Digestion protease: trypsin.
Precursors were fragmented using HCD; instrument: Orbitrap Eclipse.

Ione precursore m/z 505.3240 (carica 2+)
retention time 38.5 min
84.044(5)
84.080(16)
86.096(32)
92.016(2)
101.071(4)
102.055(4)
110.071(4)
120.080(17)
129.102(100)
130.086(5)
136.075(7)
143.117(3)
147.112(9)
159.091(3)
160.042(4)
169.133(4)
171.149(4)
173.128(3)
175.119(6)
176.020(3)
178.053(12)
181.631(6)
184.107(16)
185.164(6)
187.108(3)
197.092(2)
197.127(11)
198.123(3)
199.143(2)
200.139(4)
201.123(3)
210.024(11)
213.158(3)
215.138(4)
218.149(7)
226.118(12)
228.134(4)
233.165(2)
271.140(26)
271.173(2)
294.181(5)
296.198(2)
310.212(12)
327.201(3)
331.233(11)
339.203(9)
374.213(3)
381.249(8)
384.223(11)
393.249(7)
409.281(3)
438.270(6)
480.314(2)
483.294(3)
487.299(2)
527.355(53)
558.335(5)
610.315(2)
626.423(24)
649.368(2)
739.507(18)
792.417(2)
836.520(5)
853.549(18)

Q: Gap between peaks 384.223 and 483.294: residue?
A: Gap 99.071: valine (V), residue mass 99.068.

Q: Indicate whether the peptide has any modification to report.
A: Yes, the peptide has carbamidomethylation on the N-terminus.

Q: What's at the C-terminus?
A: Lysine (K)

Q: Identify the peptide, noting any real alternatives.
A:
- [Carbamidomethyl]-VNIVPVIAK	0.85

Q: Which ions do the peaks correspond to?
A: 84.080 (immonium K-NH3), 86.096 (immonium L/I), 129.102 (a1), 130.086 (y1-NH3), 147.112 (y1), 169.133 (internal VP-CO), 185.164 (internal IV-CO), 197.127 (internal VP), 200.139 (y2-H2O), 201.123 (y2-NH3), 213.158 (internal IV), 218.149 (y2), 228.134 (internal NI), 271.140 (b2), 296.198 (internal VPV), 310.212 (internal IVP), 327.201 (internal NIV), 331.233 (y3), 381.249 (internal PVIA), 384.223 (b3), 409.281 (internal IVPV), 483.294 (b4), 527.355 (y5), 626.423 (y6), 739.507 (y7), 836.520 (y8-NH3), 853.549 (y8)

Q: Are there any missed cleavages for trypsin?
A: No site was missed.